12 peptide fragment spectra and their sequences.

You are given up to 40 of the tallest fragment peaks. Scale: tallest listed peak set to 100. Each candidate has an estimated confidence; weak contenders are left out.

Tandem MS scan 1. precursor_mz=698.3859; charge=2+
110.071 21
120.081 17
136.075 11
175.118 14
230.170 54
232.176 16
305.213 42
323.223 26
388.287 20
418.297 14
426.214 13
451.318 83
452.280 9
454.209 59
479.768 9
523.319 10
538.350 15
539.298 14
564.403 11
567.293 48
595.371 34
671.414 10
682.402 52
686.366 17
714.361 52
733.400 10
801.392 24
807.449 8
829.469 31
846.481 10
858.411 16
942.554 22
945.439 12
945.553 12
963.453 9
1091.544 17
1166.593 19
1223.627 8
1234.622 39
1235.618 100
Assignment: [+304.2071]-C[+45.9877]LFSGSK[+304.2071]
Match confidence: probable, 90%
Competing matches: none in contention
Neutral mass: 1394.757 Da
Peak identities:
- imm(F), 120.08
- whole tag, 305.21
- a1, 426.21
- y1, 451.32
- b1, 454.21
- y2, 538.35
- a2, 539.30
- b2, 567.29
- y3, 595.37
- y4, 682.40
- a3, 686.37
- b3, 714.36
- b4, 801.39
- y5, 829.47
- b5, 858.41
- y6, 942.55
- b6, 945.44

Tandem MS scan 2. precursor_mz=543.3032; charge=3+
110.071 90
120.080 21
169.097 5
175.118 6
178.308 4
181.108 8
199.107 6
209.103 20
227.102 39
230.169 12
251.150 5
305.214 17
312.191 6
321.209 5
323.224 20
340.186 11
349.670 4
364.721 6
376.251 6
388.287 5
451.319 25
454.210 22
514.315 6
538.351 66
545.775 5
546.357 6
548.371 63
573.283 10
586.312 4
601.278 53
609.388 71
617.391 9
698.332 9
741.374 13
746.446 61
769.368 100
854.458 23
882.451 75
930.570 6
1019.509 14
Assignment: [+304.2071]-C[+45.9877]FPAIHASK[+304.2071]
Match confidence: probable, 90%
Competing matches: none in contention
Neutral mass: 1626.888 Da
Peak identities:
- imm(H), 110.07
- imm(F), 120.08
- internal-PA, 169.10
- internal-HA-CO, 181.11
- internal-HA, 209.10
- internal-IH, 251.15
- whole tag, 305.21
- y4-H2O++, 364.72
- y1, 451.32
- b1, 454.21
- y7++, 514.32
- y2, 538.35
- b7++, 545.78
- a2, 573.28
- b2, 601.28
- y3, 609.39
- b3, 698.33
- a4, 741.37
- y4, 746.45
- b4, 769.37
- a5, 854.46
- b5, 882.45
- y6, 930.57
- b6, 1019.51

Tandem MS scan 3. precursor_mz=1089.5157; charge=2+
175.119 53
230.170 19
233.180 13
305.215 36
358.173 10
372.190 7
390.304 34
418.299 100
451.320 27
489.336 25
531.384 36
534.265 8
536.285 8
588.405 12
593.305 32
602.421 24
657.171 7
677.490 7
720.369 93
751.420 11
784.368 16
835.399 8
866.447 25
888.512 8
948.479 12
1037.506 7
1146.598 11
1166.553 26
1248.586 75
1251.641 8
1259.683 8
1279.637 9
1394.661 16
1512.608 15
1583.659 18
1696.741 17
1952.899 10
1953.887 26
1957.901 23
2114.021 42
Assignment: [+304.2071]-LLAC[+45.9877]DGNEIDTM[+15.9949]FVDR
Match confidence: probable, 90%
Competing matches: none in contention
Neutral mass: 2177.017 Da
Peak identities:
- y1, 175.12
- whole tag, 305.22
- y3-NH3, 372.19
- a1, 390.30
- b1, 418.30
- b2, 531.38
- y4, 536.29
- b3, 602.42
- y6-CH4SO, 720.37
- b4, 751.42
- y6, 784.37
- y7-CH4SO, 835.40
- b5, 866.45
- y8-CH4SO, 948.48
- b7, 1037.51
- b8, 1166.55
- y11-CH4SO, 1248.59
- a9, 1251.64
- b9, 1279.64
- b10, 1394.66
- y13-CH4SO, 1512.61
- y14-CH4SO, 1583.66
- y15-CH4SO, 1696.74

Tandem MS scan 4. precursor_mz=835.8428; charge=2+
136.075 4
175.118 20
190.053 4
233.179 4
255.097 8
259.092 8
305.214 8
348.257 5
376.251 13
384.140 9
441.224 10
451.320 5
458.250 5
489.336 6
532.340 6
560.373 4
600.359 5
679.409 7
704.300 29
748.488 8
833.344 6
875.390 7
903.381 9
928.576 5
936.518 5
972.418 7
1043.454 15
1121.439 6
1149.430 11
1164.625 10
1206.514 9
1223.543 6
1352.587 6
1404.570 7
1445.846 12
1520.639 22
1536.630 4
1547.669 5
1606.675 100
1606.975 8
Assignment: [+42.0106]-M[+15.9949]EEYAREPC[+45.9877]PWR
Match confidence: probable, 90%
Competing matches: none in contention
Neutral mass: 1669.671 Da
Peak identities:
- imm(Y), 136.08
- y1, 175.12
- b1, 190.05
- b2-CH4SO, 255.10
- b3-CH4SO, 384.14
- y3-NH3, 441.22
- y3, 458.25
- y5, 704.30
- y6, 833.34
- b7-CH4SO, 903.38
- y7-NH3, 972.42
- y8-NH3, 1043.45
- b9-CH4SO, 1149.43
- y9-NH3, 1206.51
- y9, 1223.54
- y10, 1352.59

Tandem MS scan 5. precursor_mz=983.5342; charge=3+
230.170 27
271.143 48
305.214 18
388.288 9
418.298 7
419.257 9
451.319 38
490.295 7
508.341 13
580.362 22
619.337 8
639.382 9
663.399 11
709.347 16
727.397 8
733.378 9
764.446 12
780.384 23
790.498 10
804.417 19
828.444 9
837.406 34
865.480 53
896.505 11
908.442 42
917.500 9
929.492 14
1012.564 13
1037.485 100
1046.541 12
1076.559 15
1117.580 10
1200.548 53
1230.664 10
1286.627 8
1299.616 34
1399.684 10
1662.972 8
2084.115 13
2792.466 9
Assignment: [+304.2071]-NAENAIEALK[+304.2071]EYEPEMGK[+304.2071]
Match confidence: confident, 99%
Competing matches: none in contention
Elemental formula: C111[13C]21H213N25[15N]6O41S
Neutral mass: 2947.581 Da
Peak identities:
- whole tag, 305.21
- b1, 419.26
- y1, 451.32
- b2, 490.30
- y2, 508.34
- b3, 619.34
- y3, 639.38
- b4, 733.38
- b5, 804.42
- y5, 865.48
- b11++, 896.51
- b6, 917.50
- b7, 1046.54
- b8, 1117.58
- b9, 1230.66
- y8, 1286.63
- b10, 1662.97
- b13, 2084.12

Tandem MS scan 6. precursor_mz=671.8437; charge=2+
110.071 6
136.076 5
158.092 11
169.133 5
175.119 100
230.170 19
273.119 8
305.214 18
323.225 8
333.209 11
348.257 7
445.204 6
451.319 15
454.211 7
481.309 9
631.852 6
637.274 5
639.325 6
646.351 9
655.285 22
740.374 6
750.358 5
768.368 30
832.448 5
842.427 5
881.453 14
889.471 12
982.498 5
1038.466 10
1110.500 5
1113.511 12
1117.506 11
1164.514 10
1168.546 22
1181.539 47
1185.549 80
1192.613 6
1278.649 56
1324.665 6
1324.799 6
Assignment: [+304.2071]-C[+45.9877]GGSLLTADR
Match confidence: probable, 90%
Competing matches: none in contention
Neutral mass: 1341.673 Da
Peak identities:
- y1-NH3, 158.09
- y1, 175.12
- y2-NH3, 273.12
- whole tag, 305.21
- y4-NH3, 445.20
- b1, 454.21
- b4-H2O, 637.27
- b4, 655.29
- a5, 740.37
- b5-H2O, 750.36
- b5, 768.37
- y8, 832.45
- b6, 881.45
- y9, 889.47
- b7, 982.50

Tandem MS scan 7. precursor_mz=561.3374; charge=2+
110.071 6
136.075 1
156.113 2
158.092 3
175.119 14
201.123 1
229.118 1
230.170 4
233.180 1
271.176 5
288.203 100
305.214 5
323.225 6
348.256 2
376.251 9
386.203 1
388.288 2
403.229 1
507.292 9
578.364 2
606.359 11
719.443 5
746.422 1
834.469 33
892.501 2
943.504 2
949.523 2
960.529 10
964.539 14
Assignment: [+304.2071]-AMVLDLR
Match confidence: confident, 99%
Competing matches: none in contention
Elemental formula: C43[13C]7H89N11[15N]2O13S
Neutral mass: 1120.660 Da
Peak identities:
- y1-NH3, 158.09
- y1, 175.12
- internal-LD-CO, 201.12
- internal-LD, 229.12
- y2-NH3, 271.18
- y2, 288.20
- whole tag, 305.21
- a1, 348.26
- b1, 376.25
- y3-NH3, 386.20
- y3, 403.23
- b2, 507.29
- a3, 578.36
- b3, 606.36
- b4, 719.44
- y6, 746.42
- b5, 834.47

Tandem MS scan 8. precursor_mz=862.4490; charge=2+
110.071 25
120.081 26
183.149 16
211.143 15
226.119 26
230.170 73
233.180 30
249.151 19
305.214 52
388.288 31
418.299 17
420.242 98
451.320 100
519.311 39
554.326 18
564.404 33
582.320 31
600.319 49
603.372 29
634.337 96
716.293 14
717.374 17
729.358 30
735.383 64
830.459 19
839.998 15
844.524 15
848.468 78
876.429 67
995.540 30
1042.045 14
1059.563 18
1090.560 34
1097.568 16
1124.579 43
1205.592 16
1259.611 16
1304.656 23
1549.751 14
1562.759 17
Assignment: [+304.2071]-DVDTIFEC[+45.9877]K[+304.2071]
Match confidence: probable, 90%
Competing matches: none in contention
Neutral mass: 1722.883 Da
Peak identities:
- imm(F), 120.08
- whole tag, 305.21
- b1, 420.24
- y1, 451.32
- b2, 519.31
- y2, 600.32
- b3, 634.34
- b4-H2O, 717.37
- y3, 729.36
- b4, 735.38
- b5-H2O, 830.46
- b5, 848.47
- y4, 876.43
- b6, 995.54
- y6, 1090.56
- b7, 1124.58
- y7, 1205.59
- y8, 1304.66

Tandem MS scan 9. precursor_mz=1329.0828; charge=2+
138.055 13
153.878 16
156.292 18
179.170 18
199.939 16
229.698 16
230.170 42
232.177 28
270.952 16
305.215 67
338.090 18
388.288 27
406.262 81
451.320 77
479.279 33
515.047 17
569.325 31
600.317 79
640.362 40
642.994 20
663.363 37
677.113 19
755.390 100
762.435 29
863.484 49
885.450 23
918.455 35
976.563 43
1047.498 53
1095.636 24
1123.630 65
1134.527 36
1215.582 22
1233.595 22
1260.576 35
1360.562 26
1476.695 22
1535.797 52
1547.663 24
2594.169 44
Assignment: [+304.2071]-TYADYESVNEC[+45.9877]M[+15.9949]EGVC[+45.9877]K[+304.2071]
Match confidence: probable, 90%
Competing matches: none in contention
Neutral mass: 2656.151 Da
Peak identities:
- whole tag, 305.22
- b1, 406.26
- y1, 451.32
- b2, 569.33
- y2, 600.32
- b3, 640.36
- b4, 755.39
- y5, 885.45
- b5, 918.46
- b6, 1047.50
- b7, 1134.53
- b8-H2O, 1215.58
- b8, 1233.60
- y9-CH4SO, 1360.56
- b10, 1476.70

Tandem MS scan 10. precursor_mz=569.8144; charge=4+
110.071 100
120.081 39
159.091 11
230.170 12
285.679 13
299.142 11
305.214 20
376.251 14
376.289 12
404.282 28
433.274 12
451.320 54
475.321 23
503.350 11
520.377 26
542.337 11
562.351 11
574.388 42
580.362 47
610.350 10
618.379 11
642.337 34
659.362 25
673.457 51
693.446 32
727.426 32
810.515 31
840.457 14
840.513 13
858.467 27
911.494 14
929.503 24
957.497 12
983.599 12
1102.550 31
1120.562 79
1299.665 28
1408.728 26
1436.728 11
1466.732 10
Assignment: [+304.2071]-AVVVHWGPC[+45.9877]HFLEK[+304.2071]
Match confidence: probable, 90%
Competing matches: none in contention
Neutral mass: 2275.228 Da
Peak identities:
- imm(H), 110.07
- imm(F), 120.08
- imm(W), 159.09
- whole tag, 305.21
- b1, 376.25
- y1, 451.32
- b2, 475.32
- y2-H2O, 562.35
- b3, 574.39
- y2, 580.36
- b4, 673.46
- y3, 693.45
- b5, 810.52
- y4, 840.51
- b9, 1299.67
- a10, 1408.73
- b10, 1436.73
- y9, 1466.73

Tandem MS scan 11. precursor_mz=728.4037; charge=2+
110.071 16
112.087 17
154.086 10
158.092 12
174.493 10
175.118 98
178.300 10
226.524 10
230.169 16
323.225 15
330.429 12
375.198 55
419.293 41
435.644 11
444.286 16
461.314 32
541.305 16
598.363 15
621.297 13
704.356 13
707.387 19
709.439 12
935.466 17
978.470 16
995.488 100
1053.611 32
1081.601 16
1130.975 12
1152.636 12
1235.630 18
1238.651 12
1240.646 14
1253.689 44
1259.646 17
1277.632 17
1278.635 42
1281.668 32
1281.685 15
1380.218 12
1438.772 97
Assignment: [+304.2071]-RPGHSLEAER
Match confidence: confident, 98%
Competing matches: none in contention
Elemental formula: C55[13C]7H103N19[15N]2O19
Neutral mass: 1454.793 Da
Peak identities:
- imm(H), 110.07
- imm(R-NH3), 112.09
- y1-NH3, 158.09
- y1, 175.12
- y3, 375.20
- b1, 461.31
- b7++, 541.31
- b3-NH3, 598.36
- internal-PGHSLE, 621.30
- y6, 704.36
- y9-NH3, 978.47
- y9, 995.49
- a7, 1053.61
- b7, 1081.60
- b8, 1152.64
- a9, 1253.69
- b9, 1281.69

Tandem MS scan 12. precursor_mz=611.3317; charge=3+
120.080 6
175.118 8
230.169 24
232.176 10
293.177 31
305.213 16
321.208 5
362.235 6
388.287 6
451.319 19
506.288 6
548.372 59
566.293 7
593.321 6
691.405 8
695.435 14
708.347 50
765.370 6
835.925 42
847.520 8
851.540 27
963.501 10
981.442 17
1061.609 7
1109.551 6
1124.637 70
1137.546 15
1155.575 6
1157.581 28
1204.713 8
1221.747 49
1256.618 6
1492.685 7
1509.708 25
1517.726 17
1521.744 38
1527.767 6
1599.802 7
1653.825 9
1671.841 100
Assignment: [+304.2071]-GGSSDGTDRFPK[+304.2071]
Match confidence: confident, 99%
Competing matches: none in contention
Elemental formula: C66[13C]14H128N18[15N]4O26
Neutral mass: 1830.973 Da
Peak identities:
- imm(F), 120.08
- whole tag, 305.21
- b1, 362.24
- y1, 451.32
- b3, 506.29
- y2, 548.37
- b4, 593.32
- y3, 695.44
- b5, 708.35
- b6, 765.37
- y4, 851.54
- b8, 981.44
- a9, 1109.55
- y7, 1124.64
- b9, 1137.55

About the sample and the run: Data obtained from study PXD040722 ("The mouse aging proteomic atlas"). Sample origin: Mus musculus. For digestion, trypsin was used. MS/MS acquired on Orbitrap Fusion Lumos.